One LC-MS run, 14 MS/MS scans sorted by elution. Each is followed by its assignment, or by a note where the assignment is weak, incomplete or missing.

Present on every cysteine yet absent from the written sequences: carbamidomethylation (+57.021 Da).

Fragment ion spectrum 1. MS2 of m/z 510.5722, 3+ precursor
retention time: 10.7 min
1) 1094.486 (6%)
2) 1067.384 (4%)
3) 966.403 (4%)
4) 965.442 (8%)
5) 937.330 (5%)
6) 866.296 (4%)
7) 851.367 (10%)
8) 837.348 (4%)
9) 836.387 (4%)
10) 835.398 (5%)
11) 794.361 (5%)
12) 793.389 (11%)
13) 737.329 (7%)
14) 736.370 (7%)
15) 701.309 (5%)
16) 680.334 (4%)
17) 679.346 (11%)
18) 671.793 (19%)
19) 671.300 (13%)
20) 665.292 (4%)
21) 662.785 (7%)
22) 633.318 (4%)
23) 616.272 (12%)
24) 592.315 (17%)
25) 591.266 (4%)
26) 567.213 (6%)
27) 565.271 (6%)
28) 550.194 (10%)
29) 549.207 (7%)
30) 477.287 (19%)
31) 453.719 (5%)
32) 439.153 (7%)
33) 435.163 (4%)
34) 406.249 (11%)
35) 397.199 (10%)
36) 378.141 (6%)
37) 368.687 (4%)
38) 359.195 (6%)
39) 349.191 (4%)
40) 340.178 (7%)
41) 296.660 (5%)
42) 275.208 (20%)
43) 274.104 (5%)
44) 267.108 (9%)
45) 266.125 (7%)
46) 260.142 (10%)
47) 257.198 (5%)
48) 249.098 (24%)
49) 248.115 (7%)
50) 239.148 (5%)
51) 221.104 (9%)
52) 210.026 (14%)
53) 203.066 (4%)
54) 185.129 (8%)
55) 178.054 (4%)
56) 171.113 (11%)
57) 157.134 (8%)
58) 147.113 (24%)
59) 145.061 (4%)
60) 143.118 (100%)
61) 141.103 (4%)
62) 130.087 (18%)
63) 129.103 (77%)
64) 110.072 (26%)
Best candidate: no reliable match
Observed mass: 1528.695 Da

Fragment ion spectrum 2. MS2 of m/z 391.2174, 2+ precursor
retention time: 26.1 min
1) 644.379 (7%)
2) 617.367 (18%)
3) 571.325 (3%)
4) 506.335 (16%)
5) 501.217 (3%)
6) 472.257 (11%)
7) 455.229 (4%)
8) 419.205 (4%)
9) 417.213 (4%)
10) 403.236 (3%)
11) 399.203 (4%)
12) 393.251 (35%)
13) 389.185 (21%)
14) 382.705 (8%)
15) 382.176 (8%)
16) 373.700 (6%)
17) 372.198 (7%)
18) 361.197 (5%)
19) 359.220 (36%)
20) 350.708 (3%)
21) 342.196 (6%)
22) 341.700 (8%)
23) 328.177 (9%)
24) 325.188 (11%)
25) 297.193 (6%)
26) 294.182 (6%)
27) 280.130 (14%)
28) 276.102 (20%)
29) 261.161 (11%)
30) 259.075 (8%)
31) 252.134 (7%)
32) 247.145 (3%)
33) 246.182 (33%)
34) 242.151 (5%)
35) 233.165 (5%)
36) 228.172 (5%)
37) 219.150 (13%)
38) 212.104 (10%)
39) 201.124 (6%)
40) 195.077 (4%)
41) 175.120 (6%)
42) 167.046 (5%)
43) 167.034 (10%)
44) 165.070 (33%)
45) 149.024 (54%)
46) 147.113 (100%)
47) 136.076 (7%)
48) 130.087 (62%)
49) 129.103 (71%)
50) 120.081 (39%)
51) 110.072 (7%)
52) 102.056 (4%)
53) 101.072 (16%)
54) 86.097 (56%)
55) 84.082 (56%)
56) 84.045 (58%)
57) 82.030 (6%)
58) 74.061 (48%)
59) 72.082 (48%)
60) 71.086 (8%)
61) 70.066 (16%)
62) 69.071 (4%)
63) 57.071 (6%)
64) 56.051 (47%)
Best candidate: no confident match
Observed mass: 780.420 Da

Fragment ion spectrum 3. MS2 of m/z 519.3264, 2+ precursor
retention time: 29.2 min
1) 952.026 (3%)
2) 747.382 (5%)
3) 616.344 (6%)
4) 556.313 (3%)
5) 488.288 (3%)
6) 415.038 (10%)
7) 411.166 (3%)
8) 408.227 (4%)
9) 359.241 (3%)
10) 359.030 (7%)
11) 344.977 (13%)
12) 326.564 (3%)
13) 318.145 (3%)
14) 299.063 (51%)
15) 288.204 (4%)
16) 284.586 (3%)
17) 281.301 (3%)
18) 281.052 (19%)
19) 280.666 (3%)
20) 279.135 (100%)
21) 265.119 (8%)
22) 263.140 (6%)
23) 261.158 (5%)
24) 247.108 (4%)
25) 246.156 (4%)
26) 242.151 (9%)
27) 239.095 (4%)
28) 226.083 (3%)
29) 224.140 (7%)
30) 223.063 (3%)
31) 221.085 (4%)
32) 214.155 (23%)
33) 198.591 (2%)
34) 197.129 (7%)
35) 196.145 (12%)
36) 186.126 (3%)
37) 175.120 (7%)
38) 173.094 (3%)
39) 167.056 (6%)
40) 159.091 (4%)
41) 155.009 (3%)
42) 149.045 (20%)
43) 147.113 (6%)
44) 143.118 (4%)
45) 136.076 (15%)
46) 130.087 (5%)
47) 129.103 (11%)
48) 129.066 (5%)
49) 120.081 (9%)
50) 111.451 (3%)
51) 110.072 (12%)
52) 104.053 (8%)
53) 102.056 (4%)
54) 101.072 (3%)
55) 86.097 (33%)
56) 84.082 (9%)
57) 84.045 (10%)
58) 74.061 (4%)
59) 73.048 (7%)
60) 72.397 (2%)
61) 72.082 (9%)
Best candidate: unknown
Observed mass: 1036.638 Da

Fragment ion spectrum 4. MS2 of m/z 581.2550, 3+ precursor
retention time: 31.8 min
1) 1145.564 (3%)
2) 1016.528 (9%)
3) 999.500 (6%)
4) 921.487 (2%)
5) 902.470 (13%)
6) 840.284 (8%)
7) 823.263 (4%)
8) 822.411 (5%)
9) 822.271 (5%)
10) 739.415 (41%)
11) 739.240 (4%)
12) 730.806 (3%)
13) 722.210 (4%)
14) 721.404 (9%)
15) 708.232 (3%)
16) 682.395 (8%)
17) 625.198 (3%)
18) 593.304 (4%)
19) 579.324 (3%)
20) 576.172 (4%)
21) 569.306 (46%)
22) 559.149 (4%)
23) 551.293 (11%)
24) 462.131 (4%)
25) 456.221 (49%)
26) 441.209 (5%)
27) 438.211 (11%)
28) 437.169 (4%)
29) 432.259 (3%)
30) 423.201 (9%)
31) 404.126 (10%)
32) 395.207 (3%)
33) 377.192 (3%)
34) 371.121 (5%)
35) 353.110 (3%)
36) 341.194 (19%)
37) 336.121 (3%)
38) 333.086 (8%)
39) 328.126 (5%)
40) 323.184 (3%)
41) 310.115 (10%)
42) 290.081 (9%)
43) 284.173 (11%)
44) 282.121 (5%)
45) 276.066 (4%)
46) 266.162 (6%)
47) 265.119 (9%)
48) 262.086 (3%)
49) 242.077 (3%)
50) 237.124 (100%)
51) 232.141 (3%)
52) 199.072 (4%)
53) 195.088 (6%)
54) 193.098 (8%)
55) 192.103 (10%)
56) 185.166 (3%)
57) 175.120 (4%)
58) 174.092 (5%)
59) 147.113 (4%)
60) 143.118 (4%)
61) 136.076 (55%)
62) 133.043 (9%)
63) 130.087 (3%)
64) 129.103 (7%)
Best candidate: no reliable match
Observed mass: 1740.743 Da

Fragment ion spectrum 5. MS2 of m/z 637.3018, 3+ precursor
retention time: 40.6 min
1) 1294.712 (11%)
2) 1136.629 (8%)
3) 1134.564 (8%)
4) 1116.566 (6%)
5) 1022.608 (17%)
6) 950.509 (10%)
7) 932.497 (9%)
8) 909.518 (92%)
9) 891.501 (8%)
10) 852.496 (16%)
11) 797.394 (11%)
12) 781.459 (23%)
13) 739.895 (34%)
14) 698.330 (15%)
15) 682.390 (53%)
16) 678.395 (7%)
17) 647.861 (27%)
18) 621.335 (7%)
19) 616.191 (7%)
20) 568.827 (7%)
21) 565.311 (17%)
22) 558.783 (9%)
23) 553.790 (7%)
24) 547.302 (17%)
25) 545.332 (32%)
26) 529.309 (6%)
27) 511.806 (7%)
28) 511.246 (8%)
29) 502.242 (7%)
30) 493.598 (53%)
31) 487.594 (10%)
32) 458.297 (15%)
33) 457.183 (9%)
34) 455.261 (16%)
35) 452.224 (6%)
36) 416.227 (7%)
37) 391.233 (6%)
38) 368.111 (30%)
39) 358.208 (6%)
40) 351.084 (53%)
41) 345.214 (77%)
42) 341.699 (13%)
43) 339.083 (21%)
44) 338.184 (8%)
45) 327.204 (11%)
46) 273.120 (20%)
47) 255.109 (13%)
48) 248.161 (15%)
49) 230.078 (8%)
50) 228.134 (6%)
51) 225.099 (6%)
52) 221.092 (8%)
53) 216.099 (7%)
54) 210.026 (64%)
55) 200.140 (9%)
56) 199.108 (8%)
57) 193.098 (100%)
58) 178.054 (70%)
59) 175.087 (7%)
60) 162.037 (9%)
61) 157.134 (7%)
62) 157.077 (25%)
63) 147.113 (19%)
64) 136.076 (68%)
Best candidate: unidentified
Observed mass: 1908.884 Da

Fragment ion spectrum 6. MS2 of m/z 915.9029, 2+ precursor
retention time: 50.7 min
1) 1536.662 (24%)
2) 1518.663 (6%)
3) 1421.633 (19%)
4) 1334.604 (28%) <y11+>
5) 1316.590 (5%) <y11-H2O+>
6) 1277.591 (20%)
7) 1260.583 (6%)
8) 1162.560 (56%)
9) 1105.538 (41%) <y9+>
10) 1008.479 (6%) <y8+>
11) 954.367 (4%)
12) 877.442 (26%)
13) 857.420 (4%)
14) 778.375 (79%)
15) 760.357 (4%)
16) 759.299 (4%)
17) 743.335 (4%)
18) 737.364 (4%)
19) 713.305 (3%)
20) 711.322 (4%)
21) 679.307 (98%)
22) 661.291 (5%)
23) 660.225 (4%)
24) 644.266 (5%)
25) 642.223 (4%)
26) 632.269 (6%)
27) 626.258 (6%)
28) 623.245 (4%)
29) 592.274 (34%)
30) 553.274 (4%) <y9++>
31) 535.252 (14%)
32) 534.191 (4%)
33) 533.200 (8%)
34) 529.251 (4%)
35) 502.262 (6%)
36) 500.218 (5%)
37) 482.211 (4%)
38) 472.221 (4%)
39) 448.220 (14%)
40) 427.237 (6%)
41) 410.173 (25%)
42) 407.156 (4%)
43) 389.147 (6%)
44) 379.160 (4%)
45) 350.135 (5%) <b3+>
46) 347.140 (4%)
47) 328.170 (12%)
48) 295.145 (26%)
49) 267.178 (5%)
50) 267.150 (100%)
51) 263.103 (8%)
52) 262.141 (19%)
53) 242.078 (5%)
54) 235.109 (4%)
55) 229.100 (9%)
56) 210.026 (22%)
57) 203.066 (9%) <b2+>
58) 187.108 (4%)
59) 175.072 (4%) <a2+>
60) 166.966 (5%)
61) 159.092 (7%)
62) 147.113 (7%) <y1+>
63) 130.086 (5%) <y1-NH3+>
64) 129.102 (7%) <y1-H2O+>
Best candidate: SDFFNDPECVMQLTK
P(correct): 75%
Alternative assignments: none
Observed mass: 1829.791 Da

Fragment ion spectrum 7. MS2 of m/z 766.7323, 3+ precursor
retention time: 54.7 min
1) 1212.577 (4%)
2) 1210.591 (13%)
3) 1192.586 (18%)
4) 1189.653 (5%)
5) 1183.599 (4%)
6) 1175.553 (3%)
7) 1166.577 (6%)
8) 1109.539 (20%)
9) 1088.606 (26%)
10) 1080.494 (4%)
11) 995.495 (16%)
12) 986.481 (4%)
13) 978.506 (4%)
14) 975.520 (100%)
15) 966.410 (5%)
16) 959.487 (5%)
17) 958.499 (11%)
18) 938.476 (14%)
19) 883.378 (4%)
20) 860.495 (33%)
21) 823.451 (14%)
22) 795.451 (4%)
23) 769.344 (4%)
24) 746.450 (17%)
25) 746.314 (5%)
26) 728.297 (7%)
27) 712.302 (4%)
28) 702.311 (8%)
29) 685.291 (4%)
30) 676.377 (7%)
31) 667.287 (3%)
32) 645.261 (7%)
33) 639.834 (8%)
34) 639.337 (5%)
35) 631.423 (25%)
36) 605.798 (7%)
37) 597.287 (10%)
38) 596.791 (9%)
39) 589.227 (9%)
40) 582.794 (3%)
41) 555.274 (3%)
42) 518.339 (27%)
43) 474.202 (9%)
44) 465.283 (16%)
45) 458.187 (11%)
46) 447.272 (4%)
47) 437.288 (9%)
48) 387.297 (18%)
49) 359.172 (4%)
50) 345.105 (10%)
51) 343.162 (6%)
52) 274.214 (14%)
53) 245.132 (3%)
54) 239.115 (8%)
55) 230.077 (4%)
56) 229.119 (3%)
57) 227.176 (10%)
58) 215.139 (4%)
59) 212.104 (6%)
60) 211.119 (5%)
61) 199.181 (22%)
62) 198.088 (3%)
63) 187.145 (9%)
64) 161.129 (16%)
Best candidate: unassigned
Observed mass: 2297.175 Da

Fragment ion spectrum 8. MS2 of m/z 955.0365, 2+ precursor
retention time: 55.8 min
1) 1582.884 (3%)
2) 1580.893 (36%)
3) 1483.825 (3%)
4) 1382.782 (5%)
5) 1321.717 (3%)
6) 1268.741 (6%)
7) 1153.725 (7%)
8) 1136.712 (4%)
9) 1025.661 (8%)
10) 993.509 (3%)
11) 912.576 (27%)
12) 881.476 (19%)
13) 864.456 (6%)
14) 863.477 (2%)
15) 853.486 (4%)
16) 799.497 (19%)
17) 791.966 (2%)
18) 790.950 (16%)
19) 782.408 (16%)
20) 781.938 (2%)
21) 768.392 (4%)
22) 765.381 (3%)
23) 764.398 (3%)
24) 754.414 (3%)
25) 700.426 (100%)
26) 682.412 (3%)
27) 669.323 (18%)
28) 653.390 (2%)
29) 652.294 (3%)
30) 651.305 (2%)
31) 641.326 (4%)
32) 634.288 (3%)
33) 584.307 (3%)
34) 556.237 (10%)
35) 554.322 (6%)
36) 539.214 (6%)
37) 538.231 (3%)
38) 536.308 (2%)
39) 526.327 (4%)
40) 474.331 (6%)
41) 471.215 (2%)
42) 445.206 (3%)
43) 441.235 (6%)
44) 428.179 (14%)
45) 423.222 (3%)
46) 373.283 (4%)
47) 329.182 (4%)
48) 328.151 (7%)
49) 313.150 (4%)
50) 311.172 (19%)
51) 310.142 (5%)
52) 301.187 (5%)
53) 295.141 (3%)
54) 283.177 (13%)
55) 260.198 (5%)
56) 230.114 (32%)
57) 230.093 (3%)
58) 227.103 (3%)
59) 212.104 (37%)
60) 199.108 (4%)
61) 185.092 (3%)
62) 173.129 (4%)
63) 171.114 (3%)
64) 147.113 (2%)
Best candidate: unknown
Observed mass: 1908.058 Da

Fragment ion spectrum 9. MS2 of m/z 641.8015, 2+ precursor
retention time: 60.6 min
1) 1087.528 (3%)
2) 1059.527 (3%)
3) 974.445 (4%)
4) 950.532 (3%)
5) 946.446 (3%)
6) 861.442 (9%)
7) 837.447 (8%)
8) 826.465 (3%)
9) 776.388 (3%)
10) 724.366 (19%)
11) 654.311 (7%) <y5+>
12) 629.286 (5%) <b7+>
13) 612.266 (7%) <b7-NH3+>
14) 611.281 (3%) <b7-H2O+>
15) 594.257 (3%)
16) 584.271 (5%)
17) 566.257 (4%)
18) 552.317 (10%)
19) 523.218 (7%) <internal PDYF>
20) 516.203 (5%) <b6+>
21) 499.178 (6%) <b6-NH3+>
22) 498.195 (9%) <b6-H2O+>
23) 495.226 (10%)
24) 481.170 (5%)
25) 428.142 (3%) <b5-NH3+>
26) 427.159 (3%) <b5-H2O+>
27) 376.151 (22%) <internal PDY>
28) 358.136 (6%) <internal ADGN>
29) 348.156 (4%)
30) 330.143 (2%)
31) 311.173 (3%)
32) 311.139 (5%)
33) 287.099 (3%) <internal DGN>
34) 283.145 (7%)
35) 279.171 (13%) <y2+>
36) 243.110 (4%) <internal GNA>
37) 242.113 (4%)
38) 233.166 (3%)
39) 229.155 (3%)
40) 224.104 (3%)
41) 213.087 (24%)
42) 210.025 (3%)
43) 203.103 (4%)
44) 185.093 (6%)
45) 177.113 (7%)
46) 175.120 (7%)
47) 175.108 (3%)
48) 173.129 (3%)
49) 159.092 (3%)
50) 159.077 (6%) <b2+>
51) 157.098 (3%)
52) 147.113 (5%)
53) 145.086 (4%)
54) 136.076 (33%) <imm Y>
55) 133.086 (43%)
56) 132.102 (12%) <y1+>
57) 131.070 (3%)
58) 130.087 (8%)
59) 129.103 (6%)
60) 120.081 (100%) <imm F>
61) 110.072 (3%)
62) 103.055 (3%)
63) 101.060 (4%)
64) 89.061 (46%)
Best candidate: SADGNALPDYFL
P(correct): 90%
Alternative assignments: none
PTMs: none
Calculated mass: 1281.5877 Da
Cleavages seen: 5 of 11
Species: Gibberella zeae
Observed mass: 1281.588 Da

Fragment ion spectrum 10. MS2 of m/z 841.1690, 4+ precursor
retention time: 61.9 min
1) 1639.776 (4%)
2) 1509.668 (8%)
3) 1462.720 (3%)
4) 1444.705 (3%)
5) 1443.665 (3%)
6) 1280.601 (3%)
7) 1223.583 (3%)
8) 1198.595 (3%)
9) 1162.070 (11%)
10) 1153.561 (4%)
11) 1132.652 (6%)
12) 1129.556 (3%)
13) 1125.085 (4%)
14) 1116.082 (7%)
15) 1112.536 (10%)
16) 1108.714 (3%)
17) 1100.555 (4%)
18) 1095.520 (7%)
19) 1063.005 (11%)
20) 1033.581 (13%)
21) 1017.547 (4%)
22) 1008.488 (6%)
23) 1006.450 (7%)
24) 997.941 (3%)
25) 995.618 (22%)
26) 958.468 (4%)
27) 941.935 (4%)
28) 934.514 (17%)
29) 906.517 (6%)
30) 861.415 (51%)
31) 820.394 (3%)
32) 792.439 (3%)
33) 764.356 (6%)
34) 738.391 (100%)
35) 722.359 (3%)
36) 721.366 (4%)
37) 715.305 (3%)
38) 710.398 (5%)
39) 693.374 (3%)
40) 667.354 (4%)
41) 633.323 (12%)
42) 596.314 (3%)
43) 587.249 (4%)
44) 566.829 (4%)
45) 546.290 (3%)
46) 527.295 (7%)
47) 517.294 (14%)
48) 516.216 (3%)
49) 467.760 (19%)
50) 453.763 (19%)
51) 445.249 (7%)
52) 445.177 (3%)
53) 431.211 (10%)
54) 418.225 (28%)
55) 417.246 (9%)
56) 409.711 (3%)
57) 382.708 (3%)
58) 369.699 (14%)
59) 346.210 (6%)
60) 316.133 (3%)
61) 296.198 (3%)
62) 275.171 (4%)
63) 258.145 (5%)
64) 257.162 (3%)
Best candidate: unassigned
Observed mass: 3360.647 Da

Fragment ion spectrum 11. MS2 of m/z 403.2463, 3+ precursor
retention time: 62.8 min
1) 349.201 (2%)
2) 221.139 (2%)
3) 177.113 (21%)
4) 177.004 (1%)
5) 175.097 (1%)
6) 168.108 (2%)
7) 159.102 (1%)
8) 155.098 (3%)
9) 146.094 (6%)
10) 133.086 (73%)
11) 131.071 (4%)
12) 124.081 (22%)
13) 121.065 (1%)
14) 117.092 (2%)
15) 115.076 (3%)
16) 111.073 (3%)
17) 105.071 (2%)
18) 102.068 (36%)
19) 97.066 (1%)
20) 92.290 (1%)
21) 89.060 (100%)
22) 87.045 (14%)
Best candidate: no confident match
Observed mass: 1206.717 Da

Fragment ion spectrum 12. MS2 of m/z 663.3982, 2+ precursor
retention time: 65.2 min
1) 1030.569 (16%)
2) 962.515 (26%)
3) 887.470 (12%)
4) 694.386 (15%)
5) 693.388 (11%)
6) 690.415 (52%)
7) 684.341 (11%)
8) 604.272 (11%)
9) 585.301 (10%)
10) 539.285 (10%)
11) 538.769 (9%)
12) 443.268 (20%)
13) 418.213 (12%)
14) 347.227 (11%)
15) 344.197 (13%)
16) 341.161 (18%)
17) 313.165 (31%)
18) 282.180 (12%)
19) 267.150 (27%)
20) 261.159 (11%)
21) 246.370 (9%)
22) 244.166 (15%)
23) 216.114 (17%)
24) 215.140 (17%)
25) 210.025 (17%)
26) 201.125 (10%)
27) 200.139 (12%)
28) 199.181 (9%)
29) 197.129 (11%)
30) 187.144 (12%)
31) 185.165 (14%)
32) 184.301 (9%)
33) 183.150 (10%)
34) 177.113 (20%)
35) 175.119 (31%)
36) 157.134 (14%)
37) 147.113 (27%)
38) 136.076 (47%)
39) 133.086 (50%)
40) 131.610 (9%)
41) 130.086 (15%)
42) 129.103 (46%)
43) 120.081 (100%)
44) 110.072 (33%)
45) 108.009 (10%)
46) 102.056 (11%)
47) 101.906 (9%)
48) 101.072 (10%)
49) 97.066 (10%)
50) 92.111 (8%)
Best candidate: no reliable match
Observed mass: 1324.782 Da

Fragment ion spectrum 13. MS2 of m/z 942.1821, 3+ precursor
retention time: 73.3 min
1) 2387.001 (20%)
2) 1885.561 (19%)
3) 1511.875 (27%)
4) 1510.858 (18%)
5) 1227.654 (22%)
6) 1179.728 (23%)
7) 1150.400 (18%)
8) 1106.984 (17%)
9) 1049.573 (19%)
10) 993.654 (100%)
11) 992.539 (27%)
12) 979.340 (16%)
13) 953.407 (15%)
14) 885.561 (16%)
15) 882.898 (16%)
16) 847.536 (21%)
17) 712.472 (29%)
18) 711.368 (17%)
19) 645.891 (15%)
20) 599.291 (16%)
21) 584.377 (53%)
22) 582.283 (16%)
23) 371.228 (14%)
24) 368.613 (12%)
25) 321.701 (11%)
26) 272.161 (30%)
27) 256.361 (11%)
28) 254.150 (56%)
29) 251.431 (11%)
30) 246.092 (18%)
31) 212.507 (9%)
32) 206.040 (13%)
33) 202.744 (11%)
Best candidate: unknown
Observed mass: 2823.524 Da

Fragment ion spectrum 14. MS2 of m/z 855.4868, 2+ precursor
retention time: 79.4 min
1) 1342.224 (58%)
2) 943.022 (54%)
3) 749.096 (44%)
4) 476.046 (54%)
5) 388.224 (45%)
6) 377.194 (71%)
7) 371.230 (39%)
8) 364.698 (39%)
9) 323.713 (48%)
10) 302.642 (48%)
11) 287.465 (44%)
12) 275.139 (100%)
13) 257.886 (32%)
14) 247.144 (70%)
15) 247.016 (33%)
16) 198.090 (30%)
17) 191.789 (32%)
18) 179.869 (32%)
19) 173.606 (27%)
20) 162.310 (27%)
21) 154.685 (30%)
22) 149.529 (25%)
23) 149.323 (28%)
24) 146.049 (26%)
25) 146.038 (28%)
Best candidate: unknown
Observed mass: 1708.959 Da

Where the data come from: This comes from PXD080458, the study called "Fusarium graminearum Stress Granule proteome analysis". Taxonomy: Fusarium graminearum. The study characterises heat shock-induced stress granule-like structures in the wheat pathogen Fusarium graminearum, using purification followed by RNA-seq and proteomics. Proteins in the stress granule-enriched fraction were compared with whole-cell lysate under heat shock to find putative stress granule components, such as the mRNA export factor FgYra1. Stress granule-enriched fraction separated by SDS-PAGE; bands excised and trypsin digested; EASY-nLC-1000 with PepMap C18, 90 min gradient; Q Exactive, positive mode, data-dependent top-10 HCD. Conditions of this sample: extract: stress granule-enriched fraction. The proteins underwent trypsin digestion. Source instrument: Q Exactive.